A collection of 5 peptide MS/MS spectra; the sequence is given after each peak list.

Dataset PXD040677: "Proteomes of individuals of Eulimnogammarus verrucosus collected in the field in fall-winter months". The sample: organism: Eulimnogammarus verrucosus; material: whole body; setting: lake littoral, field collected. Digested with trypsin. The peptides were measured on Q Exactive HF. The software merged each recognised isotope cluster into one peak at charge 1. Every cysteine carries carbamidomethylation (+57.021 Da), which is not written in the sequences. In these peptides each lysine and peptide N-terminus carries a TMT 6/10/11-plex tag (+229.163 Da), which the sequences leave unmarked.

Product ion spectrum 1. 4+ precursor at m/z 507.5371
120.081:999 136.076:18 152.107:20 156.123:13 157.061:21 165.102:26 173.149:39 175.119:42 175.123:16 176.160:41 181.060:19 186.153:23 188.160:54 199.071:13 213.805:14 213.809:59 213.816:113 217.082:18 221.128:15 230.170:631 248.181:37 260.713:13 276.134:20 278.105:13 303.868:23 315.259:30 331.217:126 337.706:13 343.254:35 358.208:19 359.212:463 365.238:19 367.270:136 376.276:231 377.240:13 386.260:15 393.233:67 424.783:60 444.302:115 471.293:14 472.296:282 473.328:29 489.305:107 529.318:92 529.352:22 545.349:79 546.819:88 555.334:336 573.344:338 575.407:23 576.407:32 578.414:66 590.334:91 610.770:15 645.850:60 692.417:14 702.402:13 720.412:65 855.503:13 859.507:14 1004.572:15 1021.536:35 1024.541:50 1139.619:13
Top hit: ELTFQSDEDKK [99%]
Chemical formula: C81[13C]12H150N17[15N]3O29; Neutral mass: 2026.119 Da; Order not fixed by the main ion series: none
Explained peaks:
120.081 999 imm. F
136.076 18 unknown
152.107 20 unknown
156.123 13 unknown
157.061 21 unknown
165.102 26 unknown
173.149 39 unknown
175.119 42 unknown
175.123 16 unknown
176.160 41 unknown
181.060 19 unknown
186.153 23 unknown
188.160 54 unknown
199.071 13 unknown
213.805 14 unknown
213.809 59 unknown
213.816 113 unknown
217.082 18 unknown
221.128 15 unknown
230.170 631 cleaved tag
248.181 37 unknown
260.713 13 unknown
276.134 20 int. FQ
278.105 13 unknown
303.868 23 unknown
315.259 30 unknown
331.217 126 a1
337.706 13 unknown
343.254 35 unknown
358.208 19 unknown
359.212 463 b1
365.238 19 unknown
367.270 136 y2++
376.276 231 y1
377.240 13 unknown
386.260 15 unknown
393.233 67 unknown
424.783 60 y3++
444.302 115 a2
471.293 14 unknown
472.296 282 b2
473.328 29 unknown
489.305 107 y4++
529.318 92 unknown
529.352 22 unknown
545.349 79 a3
546.819 88 y5++
555.334 336 b3-H2O
573.344 338 b3
575.407 23 unknown
576.407 32 unknown
578.414 66 unknown
590.334 91 y6++
610.770 15 unknown
645.850 60 y7-NH3++
692.417 14 a4
702.402 13 b4-H2O
720.412 65 b4
855.503 13 unknown
859.507 14 unknown
1004.572 15 unknown
1021.536 35 unknown
1024.541 50 unknown
1139.619 13 unknown

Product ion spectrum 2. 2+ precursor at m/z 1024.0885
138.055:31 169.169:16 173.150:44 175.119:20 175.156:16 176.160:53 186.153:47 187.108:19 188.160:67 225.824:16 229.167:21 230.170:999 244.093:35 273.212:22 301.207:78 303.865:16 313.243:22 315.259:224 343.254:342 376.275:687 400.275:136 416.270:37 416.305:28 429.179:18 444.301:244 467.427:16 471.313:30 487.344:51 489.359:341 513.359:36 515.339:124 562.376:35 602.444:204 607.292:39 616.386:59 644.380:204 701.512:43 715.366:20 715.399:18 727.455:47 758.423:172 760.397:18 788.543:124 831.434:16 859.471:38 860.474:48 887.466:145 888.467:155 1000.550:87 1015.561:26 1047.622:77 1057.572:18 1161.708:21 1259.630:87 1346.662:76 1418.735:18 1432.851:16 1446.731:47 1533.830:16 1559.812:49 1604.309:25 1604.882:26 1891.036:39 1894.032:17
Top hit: LTAENELGSDSVIIK [99%]
Chemical formula: C84[13C]8H157N19[15N]2O30; Neutral mass: 2046.162 Da; Order not fixed by the main ion series: S9-D10
Explained peaks:
138.055 31 unknown
169.169 16 unknown
173.150 44 unknown
175.119 20 unknown
175.156 16 unknown
176.160 53 unknown
186.153 47 unknown
187.108 19 int. SV
188.160 67 unknown
225.824 16 unknown
229.167 21 unknown
230.170 999 cleaved tag
244.093 35 int. EN
273.212 22 unknown
301.207 78 unknown
303.865 16 unknown
313.243 22 unknown
315.259 224 a1
343.254 342 b1
376.275 687 y1
400.275 136 unknown
416.270 37 unknown
416.305 28 a2
429.179 18 unknown
444.301 244 b2
467.427 16 unknown
471.313 30 unknown
487.344 51 a3
489.359 341 y2
513.359 36 unknown
515.339 124 b3
562.376 35 unknown
602.444 204 y3
607.292 39 unknown
616.386 59 a4
644.380 204 b4
701.512 43 y4
715.366 20 unknown
715.399 18 unknown
727.455 47 unknown
758.423 172 b5
760.397 18 unknown
788.543 124 y5
831.434 16 unknown
859.471 38 a6
860.474 48 unknown
887.466 145 b6
888.467 155 b6 isotope
1000.550 87 b7
1015.561 26 unknown
1047.622 77 y8
1057.572 18 b8
1161.708 21 unknown
1259.630 87 b10
1346.662 76 b11
1418.735 18 unknown
1432.851 16 unknown
1446.731 47 unknown
1533.830 16 unknown
1559.812 49 unknown
1604.309 25 unknown
1604.882 26 unknown
1891.036 39 unknown
1894.032 17 unknown

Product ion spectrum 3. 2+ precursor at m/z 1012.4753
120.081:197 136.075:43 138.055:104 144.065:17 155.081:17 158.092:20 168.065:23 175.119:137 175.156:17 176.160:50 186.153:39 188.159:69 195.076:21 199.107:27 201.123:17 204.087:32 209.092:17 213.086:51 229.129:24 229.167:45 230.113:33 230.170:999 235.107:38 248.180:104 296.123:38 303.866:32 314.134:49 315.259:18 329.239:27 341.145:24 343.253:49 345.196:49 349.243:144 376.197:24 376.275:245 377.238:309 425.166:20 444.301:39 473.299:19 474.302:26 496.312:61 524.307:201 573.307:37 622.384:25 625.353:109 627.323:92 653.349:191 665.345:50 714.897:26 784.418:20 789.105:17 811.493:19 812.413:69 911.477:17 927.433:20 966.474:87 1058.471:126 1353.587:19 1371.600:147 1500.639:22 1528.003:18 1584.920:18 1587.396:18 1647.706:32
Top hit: FFEPTDMNGESFFAR [99%]
Chemical formula: C90[13C]4H131N20[15N]O27S; Neutral mass: 2022.936 Da; Order not fixed by the main ion series: P4-D6, N8-E10, S11-A14
Explained peaks:
120.081 197 imm. F
136.075 43 unknown
138.055 104 unknown
144.065 17 unknown
155.081 17 unknown
158.092 20 y1-NH3
168.065 23 unknown
175.119 137 y1
175.156 17 unknown
176.160 50 unknown
186.153 39 unknown
188.159 69 unknown
195.076 21 unknown
199.107 27 int. PT
201.123 17 unknown
204.087 32 unknown
209.092 17 unknown
213.086 51 unknown
229.129 24 y2-NH3
229.167 45 unknown
230.113 33 unknown
230.170 999 cleaved tag
235.107 38 int. SF
248.180 104 unknown
296.123 38 int. PTD-H2O
303.866 32 unknown
314.134 49 int. PTD
315.259 18 unknown
329.239 27 unknown
341.145 24 unknown
343.253 49 unknown
345.196 49 unknown
349.243 144 a1
376.197 24 y3-NH3
376.275 245 unknown
377.238 309 b1
425.166 20 unknown
444.301 39 unknown
473.299 19 unknown
474.302 26 unknown
496.312 61 a2
524.307 201 b2
573.307 37 unknown
622.384 25 unknown
625.353 109 a3
627.323 92 y5
653.349 191 b3
665.345 50 unknown
714.897 26 unknown
784.418 20 unknown
789.105 17 unknown
811.493 19 unknown
812.413 69 unknown
911.477 17 unknown
927.433 20 y8
966.474 87 b6
1058.471 126 y9
1353.587 19 y12-H2O
1371.600 147 y12
1500.639 22 y13
1528.003 18 unknown
1584.920 18 unknown
1587.396 18 unknown
1647.706 32 y14

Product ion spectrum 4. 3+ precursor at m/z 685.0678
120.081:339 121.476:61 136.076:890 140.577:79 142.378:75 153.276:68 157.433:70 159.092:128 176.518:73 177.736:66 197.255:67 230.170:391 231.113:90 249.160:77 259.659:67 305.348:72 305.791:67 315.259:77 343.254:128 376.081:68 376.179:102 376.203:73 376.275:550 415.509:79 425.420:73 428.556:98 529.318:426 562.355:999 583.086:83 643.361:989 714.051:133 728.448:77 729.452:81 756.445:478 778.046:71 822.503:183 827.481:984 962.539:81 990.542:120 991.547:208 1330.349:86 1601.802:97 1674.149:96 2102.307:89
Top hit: LADNLAYLQFIWK [99%]
Chemical formula: C94[13C]8H155N19[15N]2O23; Neutral mass: 2052.182 Da; Order not fixed by the main ion series: A2-D3, L8-Q9, F10-I11
Explained peaks:
120.081 339 imm. F
121.476 61 unknown
136.076 890 imm. Y
140.577 79 unknown
142.378 75 unknown
153.276 68 unknown
157.433 70 unknown
159.092 128 imm. W
176.518 73 unknown
177.736 66 unknown
197.255 67 unknown
230.170 391 cleaved tag
231.113 90 unknown
249.160 77 unknown
259.659 67 unknown
305.348 72 unknown
305.791 67 unknown
315.259 77 a1
343.254 128 b1
376.081 68 unknown
376.179 102 unknown
376.203 73 unknown
376.275 550 y1
415.509 79 unknown
425.420 73 unknown
428.556 98 unknown
529.318 426 b3
562.355 999 y2
583.086 83 unknown
643.361 989 b4
714.051 133 unknown
728.448 77 a5
729.452 81 unknown
756.445 478 b5
778.046 71 unknown
822.503 183 y4
827.481 984 b6
962.539 81 unknown
990.542 120 b7
991.547 208 unknown
1330.349 86 unknown
1601.802 97 unknown
1674.149 96 unknown
2102.307 89 unknown

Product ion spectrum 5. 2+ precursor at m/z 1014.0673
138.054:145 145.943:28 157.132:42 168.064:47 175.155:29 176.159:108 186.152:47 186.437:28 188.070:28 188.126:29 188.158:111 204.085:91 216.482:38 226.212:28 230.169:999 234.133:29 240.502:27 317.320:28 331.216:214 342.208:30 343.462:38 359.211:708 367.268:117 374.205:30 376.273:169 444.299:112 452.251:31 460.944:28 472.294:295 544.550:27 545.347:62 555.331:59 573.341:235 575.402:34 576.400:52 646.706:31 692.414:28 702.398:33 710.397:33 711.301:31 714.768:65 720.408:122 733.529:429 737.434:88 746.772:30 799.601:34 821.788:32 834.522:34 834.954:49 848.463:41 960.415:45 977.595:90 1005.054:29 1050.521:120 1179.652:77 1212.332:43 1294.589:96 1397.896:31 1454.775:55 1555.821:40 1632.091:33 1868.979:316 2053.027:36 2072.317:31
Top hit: ELTFQSDEDKK [99%]
Chemical formula: C81[13C]12H150N17[15N]3O29; Neutral mass: 2026.120 Da; Order not fixed by the main ion series: S6-D7, E8-D9
Explained peaks:
138.054 145 unknown
145.943 28 unknown
157.132 42 unknown
168.064 47 unknown
175.155 29 unknown
176.159 108 unknown
186.152 47 unknown
186.437 28 unknown
188.070 28 unknown
188.126 29 unknown
188.158 111 unknown
204.085 91 unknown
216.482 38 unknown
226.212 28 unknown
230.169 999 cleaved tag
234.133 29 unknown
240.502 27 unknown
317.320 28 unknown
331.216 214 a1
342.208 30 unknown
343.462 38 unknown
359.211 708 b1
367.268 117 unknown
374.205 30 unknown
376.273 169 y1
444.299 112 a2
452.251 31 unknown
460.944 28 unknown
472.294 295 b2
544.550 27 unknown
545.347 62 a3
555.331 59 b3-H2O
573.341 235 b3
575.402 34 unknown
576.400 52 unknown
646.706 31 unknown
692.414 28 a4
702.398 33 b4-H2O
710.397 33 unknown
711.301 31 unknown
714.768 65 unknown
720.408 122 b4
733.529 429 y2
737.434 88 unknown
746.772 30 unknown
799.601 34 unknown
821.788 32 unknown
834.522 34 unknown
834.954 49 y10++
848.463 41 b5
960.415 45 unknown
977.595 90 y4
1005.054 29 precursor-H2O++
1050.521 120 b7
1179.652 77 y6
1212.332 43 unknown
1294.589 96 b9
1397.896 31 unknown
1454.775 55 y8
1555.821 40 y9
1632.091 33 unknown
1868.979 316 unknown
2053.027 36 unknown
2072.317 31 unknown